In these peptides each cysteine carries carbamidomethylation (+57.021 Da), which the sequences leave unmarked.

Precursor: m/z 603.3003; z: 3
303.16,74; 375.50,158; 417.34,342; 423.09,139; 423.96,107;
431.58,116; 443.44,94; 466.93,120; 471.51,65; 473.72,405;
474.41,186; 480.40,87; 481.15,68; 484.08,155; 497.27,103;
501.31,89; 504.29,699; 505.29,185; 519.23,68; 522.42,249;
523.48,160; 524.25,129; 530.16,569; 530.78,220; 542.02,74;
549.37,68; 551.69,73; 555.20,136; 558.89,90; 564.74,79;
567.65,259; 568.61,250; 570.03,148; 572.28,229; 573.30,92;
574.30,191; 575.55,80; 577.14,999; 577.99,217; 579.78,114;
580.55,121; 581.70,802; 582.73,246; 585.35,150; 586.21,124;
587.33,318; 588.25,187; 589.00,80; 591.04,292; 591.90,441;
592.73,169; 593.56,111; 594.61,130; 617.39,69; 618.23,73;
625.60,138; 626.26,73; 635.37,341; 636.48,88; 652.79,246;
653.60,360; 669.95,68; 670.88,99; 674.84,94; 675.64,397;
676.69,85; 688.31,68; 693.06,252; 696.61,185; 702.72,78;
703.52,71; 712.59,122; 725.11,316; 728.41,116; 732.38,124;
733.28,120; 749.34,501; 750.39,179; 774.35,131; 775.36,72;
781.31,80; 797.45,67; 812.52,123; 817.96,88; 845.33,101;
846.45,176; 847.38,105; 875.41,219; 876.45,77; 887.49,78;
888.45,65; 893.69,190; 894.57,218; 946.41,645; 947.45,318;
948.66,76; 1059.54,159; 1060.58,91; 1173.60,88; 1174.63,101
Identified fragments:
303.16 y2 +QR
417.34 y3 +N
504.29 y4 +S
635.37 y5 +M
749.34 y6 +N
728.41 b7
875.41 b8 +F
946.41 b9 +A
473.72 b9^2
1059.54 b10 +I
530.16 b10^2
1173.60 b11 +N
587.33 b11^2
652.79 b12^2 +M
696.61 b13^2 +S
617.39 y5-H2O
618.23 y5-NH3
797.45 y14-H2O^2
505.29 y4 isotope
636.48 y5 isotope
750.39 y6 isotope
876.45 b8 isotope
947.45 b9 isotope
1060.58 b10 isotope
Best candidate: VPETTAEFAINMSNQR
ID confidence: 99%
Modifications: none; Elemental formula: C76H122N22O27S; Calculated mass: 1806.8570 Da; Matched intensity: 33%; Bond coverage: 8 of 15; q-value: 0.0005; Precursor neutral mass: 1806.879 Da; Order not shown by the fragments: V1-E7, Q15-R16

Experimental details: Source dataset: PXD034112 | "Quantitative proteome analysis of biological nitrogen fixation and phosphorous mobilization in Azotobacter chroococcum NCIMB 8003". Experimental condition: organism: Azotobacter chroococcum; strain: NCIMB 8003; material: cells. Proteolytic enzyme: trypsin. Spectra were acquired by CID fragmentation; the instrument was Orbitrap Fusion. Fragment tolerance: 0.5 m/z.